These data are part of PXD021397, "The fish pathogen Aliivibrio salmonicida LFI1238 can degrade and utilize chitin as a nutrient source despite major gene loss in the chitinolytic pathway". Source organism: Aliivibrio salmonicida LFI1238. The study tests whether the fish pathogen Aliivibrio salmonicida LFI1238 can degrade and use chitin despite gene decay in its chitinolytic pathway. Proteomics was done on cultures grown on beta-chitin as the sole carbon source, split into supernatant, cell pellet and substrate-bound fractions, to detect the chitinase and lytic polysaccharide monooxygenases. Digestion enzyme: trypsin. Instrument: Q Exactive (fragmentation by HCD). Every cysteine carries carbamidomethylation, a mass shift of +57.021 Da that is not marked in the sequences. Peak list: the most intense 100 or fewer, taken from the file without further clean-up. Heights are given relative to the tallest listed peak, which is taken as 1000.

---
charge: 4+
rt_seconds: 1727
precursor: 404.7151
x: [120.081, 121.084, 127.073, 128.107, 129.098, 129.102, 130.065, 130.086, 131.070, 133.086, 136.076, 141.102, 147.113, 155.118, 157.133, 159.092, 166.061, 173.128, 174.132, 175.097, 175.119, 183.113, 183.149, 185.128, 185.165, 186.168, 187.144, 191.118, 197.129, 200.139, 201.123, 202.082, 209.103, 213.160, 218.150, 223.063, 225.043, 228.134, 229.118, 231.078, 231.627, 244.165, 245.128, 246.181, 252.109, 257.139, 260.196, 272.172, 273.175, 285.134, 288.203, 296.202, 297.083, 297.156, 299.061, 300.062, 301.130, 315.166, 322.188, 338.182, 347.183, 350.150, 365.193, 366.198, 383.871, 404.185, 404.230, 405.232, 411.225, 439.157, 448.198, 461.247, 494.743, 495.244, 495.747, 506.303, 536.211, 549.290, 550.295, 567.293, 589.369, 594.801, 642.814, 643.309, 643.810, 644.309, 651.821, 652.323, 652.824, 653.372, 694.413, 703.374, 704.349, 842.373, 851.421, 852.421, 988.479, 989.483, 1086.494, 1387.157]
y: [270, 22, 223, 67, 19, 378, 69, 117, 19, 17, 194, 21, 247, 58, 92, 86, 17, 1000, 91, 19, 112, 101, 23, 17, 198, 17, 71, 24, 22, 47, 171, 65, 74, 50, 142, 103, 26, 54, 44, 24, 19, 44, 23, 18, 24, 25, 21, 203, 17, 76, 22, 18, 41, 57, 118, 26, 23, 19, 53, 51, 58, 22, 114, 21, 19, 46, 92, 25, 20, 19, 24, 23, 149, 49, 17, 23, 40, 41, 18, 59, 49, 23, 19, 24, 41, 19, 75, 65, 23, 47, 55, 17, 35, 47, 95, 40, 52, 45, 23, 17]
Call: TVINSIHFHYWAK
Certainty: 0.99
Error: +0.4 ppm
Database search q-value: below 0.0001
Neutral mass: 1614.831 Da
Fragment annotation:
173.128 a2
129.102 y1-H2O
120.081 imm(F)
147.113 y1
185.165 internal VI-CO
136.076 imm(Y)
201.123 b2
494.743 y7²⁺
218.150 y2
130.086 y1-NH3
183.113 b2-H2O
851.421 y6
174.132 a2 M+1
159.092 imm(W)
285.134 internal HF
651.821 y10²⁺
202.082 internal NS
652.323 y10²⁺ M+1
567.293 y4
297.156 internal INS-H2O
228.134 internal IN
988.479 y7
338.182 internal SIH
213.160 internal VI
495.244 y7²⁺ M+1
200.139 y2-H2O
989.483 y7 M+1
852.421 y6 M+1
704.349 y5
257.139 internal HF-CO
643.309 y10-NH3²⁺
448.198 internal FHY
301.130 internal HY
594.801 y9²⁺
652.824 y10²⁺ M+2
121.084 imm(F) M+1
350.150 internal YW
411.225 b4-NH3
642.814 y10-H2O²⁺
315.166 internal INS
186.168 internal VI-CO M+1
495.747 y7²⁺ M+2